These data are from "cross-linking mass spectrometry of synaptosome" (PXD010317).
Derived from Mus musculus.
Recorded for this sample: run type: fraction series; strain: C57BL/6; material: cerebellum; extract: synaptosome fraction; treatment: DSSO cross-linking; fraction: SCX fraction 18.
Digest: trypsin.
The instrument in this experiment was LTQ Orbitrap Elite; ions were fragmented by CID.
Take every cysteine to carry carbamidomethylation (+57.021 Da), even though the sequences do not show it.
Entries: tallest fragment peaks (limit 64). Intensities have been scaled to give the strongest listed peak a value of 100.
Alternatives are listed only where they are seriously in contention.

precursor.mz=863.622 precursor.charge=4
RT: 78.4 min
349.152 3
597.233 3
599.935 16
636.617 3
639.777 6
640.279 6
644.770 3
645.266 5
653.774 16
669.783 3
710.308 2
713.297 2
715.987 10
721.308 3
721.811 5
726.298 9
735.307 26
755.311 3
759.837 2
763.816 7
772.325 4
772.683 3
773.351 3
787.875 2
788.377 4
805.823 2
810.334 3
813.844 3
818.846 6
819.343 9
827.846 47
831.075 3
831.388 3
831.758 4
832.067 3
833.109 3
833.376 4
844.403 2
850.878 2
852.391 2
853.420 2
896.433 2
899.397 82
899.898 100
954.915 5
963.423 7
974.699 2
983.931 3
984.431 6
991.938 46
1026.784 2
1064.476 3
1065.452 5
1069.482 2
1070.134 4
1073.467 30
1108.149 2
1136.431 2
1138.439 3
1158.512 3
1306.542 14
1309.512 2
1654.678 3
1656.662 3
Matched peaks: 850.88 [y14++] | 899.40 [y15++ +P] | 599.94 [y15+++] | 963.42 [y16++ +Q] | 991.94 [y17++ +G] | 1073.47 [y18++ +Y] | 715.99 [y18+++] | 1158.51 [y20++ +GL] | 772.68 [y20+++] | 1136.43 [b9] | 597.23 [b10++ +G] | 1306.54 [b11 +L] | 653.77 [b11++] | 735.31 [b12++ +Y] | 763.82 [b13++ +G] | 1654.68 [b14 +Q] | 827.85 [b14++] | 813.84 [y13-NH3++] | 954.92 [y16-NH3++] | 644.77 [b11-H2O++] | 645.27 [b11-NH3++] | 726.30 [b12-H2O++] | 755.31 [b13-NH3++] | 818.85 [b14-H2O++] | 349.15 [internal YGQ] | 819.34 [b14-H2O++ M+1] | 899.90 [y15++ M+1]
Peptide candidates:
#1 MNEEMRESEGLYGQPGQYSTNNHTEMQYK 90%
Modifications: none
Chemical formula: C143H215N41O53S3
Matched intensity: 80%
Bond coverage: 7 of 28
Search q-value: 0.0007
Protein: Arf-GAP with coiled-coil, ANK repeat and PH domain-containing protein (Acap2, A0A5F8MPT4)
Measured neutral mass: 3450.459 Da
Residues the ladder does not order: M1-E9, G16-K29